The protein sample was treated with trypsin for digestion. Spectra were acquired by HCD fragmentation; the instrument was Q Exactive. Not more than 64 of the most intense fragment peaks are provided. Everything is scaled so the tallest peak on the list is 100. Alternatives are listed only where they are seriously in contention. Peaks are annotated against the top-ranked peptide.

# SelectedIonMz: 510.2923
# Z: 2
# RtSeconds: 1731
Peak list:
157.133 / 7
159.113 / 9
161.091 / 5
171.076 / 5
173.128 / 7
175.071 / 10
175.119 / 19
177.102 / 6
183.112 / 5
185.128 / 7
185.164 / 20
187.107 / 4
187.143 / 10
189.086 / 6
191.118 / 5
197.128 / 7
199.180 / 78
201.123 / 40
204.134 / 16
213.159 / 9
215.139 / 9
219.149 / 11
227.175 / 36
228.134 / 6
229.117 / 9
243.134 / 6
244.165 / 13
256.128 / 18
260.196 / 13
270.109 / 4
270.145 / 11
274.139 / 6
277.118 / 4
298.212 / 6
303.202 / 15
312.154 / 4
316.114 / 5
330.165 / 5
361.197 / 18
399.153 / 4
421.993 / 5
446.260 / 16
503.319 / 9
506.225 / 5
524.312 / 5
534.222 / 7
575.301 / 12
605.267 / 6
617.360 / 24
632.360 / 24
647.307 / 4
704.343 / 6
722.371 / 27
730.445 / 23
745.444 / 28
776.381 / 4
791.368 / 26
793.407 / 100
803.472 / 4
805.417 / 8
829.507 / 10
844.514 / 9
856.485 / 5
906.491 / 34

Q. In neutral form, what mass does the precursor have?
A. 1018.570 Da; that is (m/z − 1.00728) times 2.

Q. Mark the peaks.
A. 260.196 y2, 446.260 y4, 575.301 y5, 722.371 y6, 793.407 y7, 906.491 y8, 227.175 b2, 298.212 b3, 776.381 y7-NH3, 199.180 a2, 316.114 internal EGE

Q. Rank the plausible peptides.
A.
  ILAFEGELK (99%)

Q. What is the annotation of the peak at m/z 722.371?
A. Ion y6 is the peak at m/z 722.371: the last 6 residues (FEGELK), charge 1+.